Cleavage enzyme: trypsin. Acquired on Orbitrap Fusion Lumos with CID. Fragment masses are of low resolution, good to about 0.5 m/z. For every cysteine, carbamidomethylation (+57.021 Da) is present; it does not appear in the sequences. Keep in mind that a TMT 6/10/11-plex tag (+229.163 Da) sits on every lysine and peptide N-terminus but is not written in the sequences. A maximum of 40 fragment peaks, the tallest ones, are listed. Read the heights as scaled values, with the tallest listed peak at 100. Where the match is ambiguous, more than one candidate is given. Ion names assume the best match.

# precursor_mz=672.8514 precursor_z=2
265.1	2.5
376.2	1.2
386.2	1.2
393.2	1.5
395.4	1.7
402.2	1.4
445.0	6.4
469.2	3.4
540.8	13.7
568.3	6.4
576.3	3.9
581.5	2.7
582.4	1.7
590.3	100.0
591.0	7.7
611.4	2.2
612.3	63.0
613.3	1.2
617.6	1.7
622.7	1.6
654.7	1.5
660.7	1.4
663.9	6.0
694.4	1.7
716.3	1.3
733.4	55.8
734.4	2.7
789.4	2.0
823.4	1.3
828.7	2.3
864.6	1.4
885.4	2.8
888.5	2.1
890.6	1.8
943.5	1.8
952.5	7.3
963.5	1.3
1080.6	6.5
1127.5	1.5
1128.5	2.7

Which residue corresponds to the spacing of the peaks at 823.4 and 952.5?
Gap of 129.1 observed, consistent with residue mass 129.0 for glutamate (E).

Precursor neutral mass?
1343.688 Da. Working: subtract the proton mass 1.00728 from the m/z, then multiply by 2.

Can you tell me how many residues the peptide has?
10 amino acid residues.

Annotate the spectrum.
[(265.1, "y2 +VF"), (733.4, "y6"), (612.3, "b4"), (823.4, "b6 +PN"), (952.5, "b7 +E"), (1080.6, "b8 +Q"), (540.8, "b8^2+"), (663.9, "parent-H2O^2+"), (613.3, "b4 iso1"), (734.4, "y6 iso1")]

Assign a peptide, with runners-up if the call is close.
GDPIPNEQVF - 99%

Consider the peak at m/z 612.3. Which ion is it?
For m/z 612.3, the assignment is b4: the first 4 residues (GDPI), charge 1+.